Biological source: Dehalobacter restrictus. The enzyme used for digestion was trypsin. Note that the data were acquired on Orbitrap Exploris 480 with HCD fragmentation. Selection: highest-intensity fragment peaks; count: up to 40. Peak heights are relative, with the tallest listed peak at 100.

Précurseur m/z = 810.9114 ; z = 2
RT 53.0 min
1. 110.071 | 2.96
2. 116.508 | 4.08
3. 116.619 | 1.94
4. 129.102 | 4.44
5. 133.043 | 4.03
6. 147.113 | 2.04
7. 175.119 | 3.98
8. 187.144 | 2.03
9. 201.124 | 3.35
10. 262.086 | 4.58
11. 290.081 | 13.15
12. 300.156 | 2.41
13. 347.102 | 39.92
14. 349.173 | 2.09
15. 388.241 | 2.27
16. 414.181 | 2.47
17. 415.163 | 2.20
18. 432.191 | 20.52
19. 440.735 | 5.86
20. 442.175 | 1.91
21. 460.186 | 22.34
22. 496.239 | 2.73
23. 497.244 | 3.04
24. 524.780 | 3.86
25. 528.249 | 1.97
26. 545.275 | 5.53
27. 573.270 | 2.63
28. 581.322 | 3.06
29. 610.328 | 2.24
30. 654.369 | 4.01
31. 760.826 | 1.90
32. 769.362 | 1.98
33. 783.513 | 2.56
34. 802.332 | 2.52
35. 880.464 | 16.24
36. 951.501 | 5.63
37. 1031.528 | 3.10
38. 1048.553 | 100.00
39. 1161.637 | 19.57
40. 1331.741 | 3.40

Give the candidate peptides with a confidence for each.
C[+57.0215]EGILPAPESAHALR
Probability correct: 0.99

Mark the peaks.
Imm-H = 110.071, a(1)+ = 133.043, y(1)+ = 175.119, a(2)+ = 262.086, b(2)+ = 290.081, internal EGI = 300.156, b(3)+ = 347.102, a(4)+ = 432.191, y(8)++ = 440.735, b(4)-H2O+ = 442.175, b(4)+ = 460.186, y(10)++ = 524.780, a(5)+ = 545.275, b(5)+ = 573.270, y(11)++ = 581.322, y(6)+ = 654.369, y(8)+ = 880.464, y(9)+ = 951.501, y(10)-NH3+ = 1031.528, y(10)+ = 1048.553, y(11)+ = 1161.637, y(13)+ = 1331.741

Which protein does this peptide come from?
tryptophan synthase (GQ588_08295, A0A857DH23), residues 379 to 393.